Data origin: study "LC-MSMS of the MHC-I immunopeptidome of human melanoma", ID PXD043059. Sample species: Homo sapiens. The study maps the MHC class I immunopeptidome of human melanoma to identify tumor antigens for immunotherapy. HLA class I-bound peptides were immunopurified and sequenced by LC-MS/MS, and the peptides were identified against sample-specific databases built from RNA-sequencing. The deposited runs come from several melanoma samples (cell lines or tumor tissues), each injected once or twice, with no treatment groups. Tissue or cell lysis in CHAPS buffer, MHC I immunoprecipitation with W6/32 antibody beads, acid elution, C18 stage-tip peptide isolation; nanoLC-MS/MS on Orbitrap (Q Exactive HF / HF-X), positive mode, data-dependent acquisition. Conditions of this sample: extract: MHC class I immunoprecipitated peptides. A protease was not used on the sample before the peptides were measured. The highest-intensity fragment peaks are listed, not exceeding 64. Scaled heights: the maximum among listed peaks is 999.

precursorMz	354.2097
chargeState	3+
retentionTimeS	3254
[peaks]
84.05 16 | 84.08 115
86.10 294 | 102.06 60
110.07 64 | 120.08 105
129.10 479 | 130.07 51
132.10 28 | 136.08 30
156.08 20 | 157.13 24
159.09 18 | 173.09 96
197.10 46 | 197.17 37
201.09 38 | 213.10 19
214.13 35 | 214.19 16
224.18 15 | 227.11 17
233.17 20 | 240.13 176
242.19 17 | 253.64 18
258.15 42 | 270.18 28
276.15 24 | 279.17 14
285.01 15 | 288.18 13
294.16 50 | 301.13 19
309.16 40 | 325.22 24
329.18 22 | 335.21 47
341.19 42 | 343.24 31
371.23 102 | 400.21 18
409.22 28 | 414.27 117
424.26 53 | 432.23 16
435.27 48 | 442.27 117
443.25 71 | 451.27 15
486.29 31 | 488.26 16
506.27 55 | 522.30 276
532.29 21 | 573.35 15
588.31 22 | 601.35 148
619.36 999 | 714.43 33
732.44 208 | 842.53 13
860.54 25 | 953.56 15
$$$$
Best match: AEKLPSRFI
Match probability: 99%
Calculated monoisotopic mass: 1059.6077 Da
Precursor mass error: -0.4 ppm
Matched intensity: 69%
Protein: A-kinase anchor protein 1, mitochondrial (AKAP1, Q92667)
Species: Homo sapiens
Observed mass: 1059.607 Da
Stretches of unproven order: A1-E2
Marked peaks: 132.10 y1 +I, 279.17 y2 +F, 435.27 y3 +R, 522.30 y4 +S, 619.36 y5 +P, 732.44 y6 +L, 860.54 y7 +K, 201.09 b2 +AE, 329.18 b3 +K, 442.27 b4 +L, 601.35 y5-H2O, 714.43 y6-H2O, 842.53 y7-H2O, 486.29 y8-H2O²⁺, 424.26 b4-H2O, 173.09 a2, 414.27 a4, 214.19 int. KL-CO, 240.13 int. EK-H2O, 242.19 int. KL, 258.15 int. EK, 341.19 int. PSR, 371.23 int. EKL, 488.26 int. PSRF, 84.05 E-H2O immonium, 84.08 K-NH3 immonium, 86.10 L/I immonium, 102.06 E immonium, 120.08 F immonium